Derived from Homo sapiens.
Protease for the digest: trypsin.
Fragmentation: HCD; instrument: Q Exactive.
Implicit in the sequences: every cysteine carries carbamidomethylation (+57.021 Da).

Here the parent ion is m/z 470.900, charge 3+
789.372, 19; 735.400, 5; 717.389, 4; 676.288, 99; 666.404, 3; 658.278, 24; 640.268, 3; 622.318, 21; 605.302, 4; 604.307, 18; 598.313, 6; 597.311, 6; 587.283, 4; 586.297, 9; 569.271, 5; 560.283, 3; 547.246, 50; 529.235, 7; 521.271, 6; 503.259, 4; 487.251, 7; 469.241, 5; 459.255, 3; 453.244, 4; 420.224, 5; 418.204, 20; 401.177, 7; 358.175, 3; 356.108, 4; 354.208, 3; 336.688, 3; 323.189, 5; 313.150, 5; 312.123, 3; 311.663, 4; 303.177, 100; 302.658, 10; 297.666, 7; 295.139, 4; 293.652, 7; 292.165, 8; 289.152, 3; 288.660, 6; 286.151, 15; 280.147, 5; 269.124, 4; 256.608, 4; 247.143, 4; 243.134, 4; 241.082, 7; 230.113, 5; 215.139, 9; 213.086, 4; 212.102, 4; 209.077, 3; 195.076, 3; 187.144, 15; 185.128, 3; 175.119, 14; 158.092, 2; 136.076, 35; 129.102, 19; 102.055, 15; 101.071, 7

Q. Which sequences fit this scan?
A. YKQTTIEEDQR, 0.98

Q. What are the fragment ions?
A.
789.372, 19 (y6); 735.400, 5 (b6); 717.389, 4 (b6-H2O); 676.288, 99 (y5); 666.404, 3 (unknown); 658.278, 24 (y5-H2O); 640.268, 3 (unknown); 622.318, 21 (b5); 605.302, 4 (unknown); 604.307, 18 (b5-H2O); 598.313, 6 (unknown); 597.311, 6 (unknown); 587.283, 4 (unknown); 586.297, 9 (unknown); 569.271, 5 (unknown); 560.283, 3 (unknown); 547.246, 50 (y4); 529.235, 7 (y4-H2O); 521.271, 6 (b4); 503.259, 4 (b4-H2O); 487.251, 7 (unknown); 469.241, 5 (unknown); 459.255, 3 (int. KQTT); 453.244, 4 (unknown); 420.224, 5 (b3); 418.204, 20 (y3); 401.177, 7 (y3-NH3); 358.175, 3 (unknown); 356.108, 4 (unknown); 354.208, 3 (unknown); 336.688, 3 (unknown); 323.189, 5 (unknown); 313.150, 5 (unknown); 312.123, 3 (unknown); 311.663, 4 (b5++); 303.177, 100 (y2); 302.658, 10 (b5-H2O++); 297.666, 7 (unknown); 295.139, 4 (unknown); 293.652, 7 (unknown); 292.165, 8 (b2); 289.152, 3 (unknown); 288.660, 6 (unknown); 286.151, 15 (y2-NH3); 280.147, 5 (unknown); 269.124, 4 (unknown); 256.608, 4 (unknown); 247.143, 4 (unknown); 243.134, 4 (int. IE); 241.082, 7 (unknown); 230.113, 5 (int. QT); 215.139, 9 (int. TI); 213.086, 4 (unknown); 212.102, 4 (int. QT-H2O); 209.077, 3 (unknown); 195.076, 3 (unknown); 187.144, 15 (int. TI-CO); 185.128, 3 (unknown); 175.119, 14 (y1); 158.092, 2 (y1-NH3); 136.076, 35 (imm(Y)); 129.102, 19 (unknown); 102.055, 15 (imm(E)); 101.071, 7 (imm(Q))

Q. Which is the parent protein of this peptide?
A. Titin (TTN, Q8WZ42), residues 32907 to 32917.

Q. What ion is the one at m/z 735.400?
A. Ion: b6. m/z: 735.400. Corresponds to the first 6 residues (YKQTTI), charge 1+.

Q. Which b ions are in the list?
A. b2, b3, b4, b5 and b6.